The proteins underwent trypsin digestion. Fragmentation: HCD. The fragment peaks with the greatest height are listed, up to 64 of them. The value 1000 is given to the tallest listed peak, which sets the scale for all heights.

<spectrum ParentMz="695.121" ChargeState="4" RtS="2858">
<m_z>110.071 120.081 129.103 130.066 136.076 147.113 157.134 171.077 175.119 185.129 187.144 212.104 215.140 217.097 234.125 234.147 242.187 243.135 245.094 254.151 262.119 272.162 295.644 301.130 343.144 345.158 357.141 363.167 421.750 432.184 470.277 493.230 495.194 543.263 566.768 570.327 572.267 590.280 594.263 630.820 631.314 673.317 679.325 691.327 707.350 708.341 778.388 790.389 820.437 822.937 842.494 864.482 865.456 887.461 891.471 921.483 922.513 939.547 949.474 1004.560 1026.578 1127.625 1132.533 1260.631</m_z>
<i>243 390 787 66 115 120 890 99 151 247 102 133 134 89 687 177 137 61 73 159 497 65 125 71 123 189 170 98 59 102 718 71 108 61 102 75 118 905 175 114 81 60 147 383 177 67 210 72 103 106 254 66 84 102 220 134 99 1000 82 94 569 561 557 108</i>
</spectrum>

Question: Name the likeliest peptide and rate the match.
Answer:
1. ALNDQHVLLEGTLLKPNMVTPGSDSK, 0.99

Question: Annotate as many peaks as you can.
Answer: [(590.280, "y(6)"), (157.134, "a(2)"), (129.103, "y(1)-18"), (1132.533, "y(11)"), (691.327, "y(7)"), (185.129, "b(2)"), (110.071, "Imm-H"), (891.471, "b(8)"), (778.388, "b(7)"), (345.158, "internal NMV"), (234.147, "y(2)"), (357.141, "internal PGSD"), (254.151, "internal GTL-18"), (679.325, "b(6)"), (295.644, "y(6)^2"), (343.144, "internal PNM"), (147.113, "y(1)"), (572.267, "y(6)-18"), (630.820, "y(12)^2"), (495.194, "internal NDQH"), (1260.631, "y(12)"), (822.937, "y(16)^2"), (566.768, "y(11)^2"), (887.461, "y(17)^2"), (1004.560, "b(9)"), (790.389, "y(8)"), (493.230, "y(5)"), (272.162, "internal GTL"), (543.263, "internal PNMVT"), (673.317, "y(7)-18")]
Apparently also in the isolation window: NFTSPPNMIVIR, 2+, precursor 694.87. Ions: y(1) 175.119, b(2) 262.119, b(3) 363.167, y(7) 842.494, y(8) 939.547, y(9) 1026.578, y(10) 1127.625